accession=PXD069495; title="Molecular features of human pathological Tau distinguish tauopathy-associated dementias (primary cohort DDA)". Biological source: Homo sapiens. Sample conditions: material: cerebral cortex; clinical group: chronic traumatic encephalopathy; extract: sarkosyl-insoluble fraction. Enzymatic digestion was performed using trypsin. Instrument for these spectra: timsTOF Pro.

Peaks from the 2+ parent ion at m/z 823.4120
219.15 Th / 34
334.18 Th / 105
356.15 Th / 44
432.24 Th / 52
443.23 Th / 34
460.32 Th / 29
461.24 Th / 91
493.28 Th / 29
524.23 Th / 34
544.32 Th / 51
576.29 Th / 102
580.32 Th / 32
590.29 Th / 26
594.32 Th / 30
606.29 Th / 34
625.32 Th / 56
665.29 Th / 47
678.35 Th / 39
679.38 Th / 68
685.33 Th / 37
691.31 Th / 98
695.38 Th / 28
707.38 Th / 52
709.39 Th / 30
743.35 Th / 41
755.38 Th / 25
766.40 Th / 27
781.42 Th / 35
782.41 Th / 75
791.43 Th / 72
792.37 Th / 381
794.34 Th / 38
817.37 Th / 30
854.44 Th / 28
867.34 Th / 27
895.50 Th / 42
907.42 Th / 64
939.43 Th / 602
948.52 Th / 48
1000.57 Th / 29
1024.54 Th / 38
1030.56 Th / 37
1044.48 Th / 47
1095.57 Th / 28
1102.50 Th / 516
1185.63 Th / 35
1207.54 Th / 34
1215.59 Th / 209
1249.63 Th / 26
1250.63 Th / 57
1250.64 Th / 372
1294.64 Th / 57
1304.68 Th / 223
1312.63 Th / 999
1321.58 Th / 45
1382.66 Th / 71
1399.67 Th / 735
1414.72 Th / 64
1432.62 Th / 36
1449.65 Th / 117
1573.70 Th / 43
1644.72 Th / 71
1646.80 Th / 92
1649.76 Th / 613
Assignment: FVSPLYFTDC(+71.04)NLR 99%
PTMs: propionamide on C10; Chemical formula: C76H112N18O21S; Calculated mass: 1644.7970 Da; Share of listed intensity explained: 57%; Bonds covered: 8 of 12; Protein match: Alpha-mannosidase 2C1 (MAN2C1, Q9NTJ4); Protein positions: 20-32; Species: Homo sapiens; Observed mass: 1644.809 Da; Stretches of unproven order: F1-V2, C10-R13
What each peak is: 219.15 -> a2; 334.18 -> b3; 461.24 -> SPLY internal; 544.32 -> b5; 576.29 -> y4; 679.38 -> a6; 691.31 -> y5; 707.38 -> b6; 792.37 -> y6; 854.44 -> b7; 939.43 -> y7; 1102.50 -> y8; 1215.59 -> y9; 1294.64 -> y10-H2O; 1312.63 -> y10; 1382.66 -> y11-NH3; 1399.67 -> y11